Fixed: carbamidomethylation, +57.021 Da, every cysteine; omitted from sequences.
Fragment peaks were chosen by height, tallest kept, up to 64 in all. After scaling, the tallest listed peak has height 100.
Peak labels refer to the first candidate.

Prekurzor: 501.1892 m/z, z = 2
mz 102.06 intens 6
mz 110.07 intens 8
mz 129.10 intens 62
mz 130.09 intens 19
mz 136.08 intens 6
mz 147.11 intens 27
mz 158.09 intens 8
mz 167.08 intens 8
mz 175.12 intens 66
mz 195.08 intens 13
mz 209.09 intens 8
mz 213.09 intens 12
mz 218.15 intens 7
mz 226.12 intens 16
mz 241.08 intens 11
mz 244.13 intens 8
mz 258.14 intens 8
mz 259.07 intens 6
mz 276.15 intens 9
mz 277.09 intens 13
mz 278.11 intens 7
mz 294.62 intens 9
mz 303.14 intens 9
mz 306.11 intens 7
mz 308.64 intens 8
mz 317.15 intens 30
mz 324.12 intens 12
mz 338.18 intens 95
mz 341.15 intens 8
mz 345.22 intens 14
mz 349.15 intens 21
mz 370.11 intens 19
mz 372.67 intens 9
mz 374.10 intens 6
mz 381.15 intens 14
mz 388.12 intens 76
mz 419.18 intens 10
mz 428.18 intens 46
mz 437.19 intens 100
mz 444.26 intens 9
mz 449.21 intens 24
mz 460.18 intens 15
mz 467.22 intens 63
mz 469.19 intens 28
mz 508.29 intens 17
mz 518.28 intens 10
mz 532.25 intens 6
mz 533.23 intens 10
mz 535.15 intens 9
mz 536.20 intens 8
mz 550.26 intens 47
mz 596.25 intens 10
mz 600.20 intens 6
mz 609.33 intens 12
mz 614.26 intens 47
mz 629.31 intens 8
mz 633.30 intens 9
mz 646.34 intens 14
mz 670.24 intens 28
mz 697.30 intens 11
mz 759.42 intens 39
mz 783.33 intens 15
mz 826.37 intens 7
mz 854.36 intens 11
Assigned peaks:
y1	175.12
y2	338.18
y3	467.22
y4	614.26
y5^2+	381.15
b2	241.08
b3	388.12
b4	535.15
y1-17	158.09
y3-18	449.21
y4-64	550.26
y4-18	596.25
y5-64	697.30
y5-64^2+	349.15
b3-64	324.12
b3-18	370.11
b5-64	600.20
a2	213.09
prec-64^2+	469.19
imm E	102.06
imm Y	136.08
Peptide candidates:
* [Gln->pyro-Glu]-QEM[Oxidation]M[Oxidation]EYR, probability 99%
PTMs: cyclisation to pyroglutamate on the N-terminus, oxidation on M3 and oxidation on M4
Chemical formula: C40H60N10O16S2
Calculated monoisotopic mass: 1000.3630 Da
Error: +0.8 ppm
Source protein: Desmin (DES, P17661)
Protein's organism: Homo sapiens
Measured neutral mass: 1000.364 Da
Order not fixed by the main ion series: Q1-E2

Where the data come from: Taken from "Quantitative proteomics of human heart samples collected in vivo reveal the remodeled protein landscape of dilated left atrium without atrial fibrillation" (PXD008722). organism=Homo sapiens. Sample details: material: right atrium biopsy; clinical group: mitral valve regurgitation; fraction: 6. Enzymatic digestion was performed using trypsin. Fragmentation was carried out by HCD, with Q Exactive as the instrument.